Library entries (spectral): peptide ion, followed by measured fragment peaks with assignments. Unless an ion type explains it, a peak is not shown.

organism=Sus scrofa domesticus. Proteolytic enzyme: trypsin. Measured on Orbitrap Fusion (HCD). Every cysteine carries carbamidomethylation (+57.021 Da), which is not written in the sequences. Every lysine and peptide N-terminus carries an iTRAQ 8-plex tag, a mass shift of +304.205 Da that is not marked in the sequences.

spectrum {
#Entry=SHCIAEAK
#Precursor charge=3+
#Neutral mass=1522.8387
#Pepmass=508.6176
# m/z | rel. int. | ion
110.071 | 379 | immonium H
133.043 | 754 | immonium C(cam)
256.148 | 128 | b2-H2O²⁺
265.153 | 429 | b2²⁺
305.208 | 355 | tag ion
345.169 | 999 | b3²⁺
364.246 | 61 | a1
392.241 | 600 | b1
401.711 | 125 | b4²⁺
437.230 | 71 | b5²⁺
451.314 | 429 | y1
501.305 | 307 | a2
511.289 | 197 | b2-H2O
522.352 | 373 | y2
529.300 | 808 | b2
633.384 | 93 | y3-H2O
651.394 | 178 | y3
661.330 | 82 | a3
689.330 | 129 | b3
722.432 | 311 | y4
835.519 | 60 | y5
}
How sure: high

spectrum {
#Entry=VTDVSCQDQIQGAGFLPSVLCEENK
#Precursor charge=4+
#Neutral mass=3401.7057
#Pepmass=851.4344
# m/z | rel. int. | ion
133.043 | 280 | immonium C(cam)
266.150 | 242 | int(PSV-H2O)
284.160 | 252 | int(PSV)
404.277 | 899 | b1
451.314 | 788 | y1
505.328 | 204 | b2
565.357 | 433 | y2
620.352 | 999 | b3
690.353 | 171 | y9²⁺
694.399 | 334 | y3
719.421 | 889 | b4
788.444 | 255 | b5-H2O
806.452 | 508 | b5
823.447 | 336 | y4
966.482 | 312 | b6
983.476 | 560 | y5
1094.537 | 210 | b7
1096.558 | 563 | y6
1209.570 | 317 | b8
1337.628 | 377 | b9
1379.706 | 351 | y9
1450.714 | 168 | b10
}
How sure: high